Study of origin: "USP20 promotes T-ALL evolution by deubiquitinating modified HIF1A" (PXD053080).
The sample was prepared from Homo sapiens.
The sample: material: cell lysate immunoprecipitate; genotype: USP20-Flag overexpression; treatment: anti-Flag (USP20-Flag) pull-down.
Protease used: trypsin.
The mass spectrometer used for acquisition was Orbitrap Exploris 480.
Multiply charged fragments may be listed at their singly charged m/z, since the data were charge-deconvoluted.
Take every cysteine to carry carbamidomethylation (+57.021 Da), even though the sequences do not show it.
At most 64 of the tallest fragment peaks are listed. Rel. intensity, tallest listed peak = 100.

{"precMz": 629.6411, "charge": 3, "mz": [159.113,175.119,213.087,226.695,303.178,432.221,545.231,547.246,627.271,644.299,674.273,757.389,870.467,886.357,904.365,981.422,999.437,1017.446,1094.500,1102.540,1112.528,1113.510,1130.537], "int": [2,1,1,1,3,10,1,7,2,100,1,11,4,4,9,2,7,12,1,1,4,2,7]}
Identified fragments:
y_1 +R: 175.119
y_3 +AG: 303.178
y_4 +E: 432.221
y_5 +D: 547.246
y_6 +P: 644.299
y_7 +I: 757.389
y_8 +L: 870.467
b_7: 545.231
b_8 +E: 674.273
b_10 +TE: 904.365
b_11 +L: 1017.446
b_12 +L: 1130.537
y_6-NH3: 627.271
b_10-H2O: 886.357
b_11-H2O: 999.437
b_12-H2O: 1112.528
b_12-NH3: 1113.510
a_12: 1102.540
internal PD: 213.087
Best hit: GGGSSQAETELLIPDEAGR
ID confidence: 99%
Modifications: none; Chemical formula: C77H127N23O32; Intensity explained: 97%; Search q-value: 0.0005; Species: Homo sapiens; Residues whose order the peaks leave open: G1-A7, T9-E10, A17-G18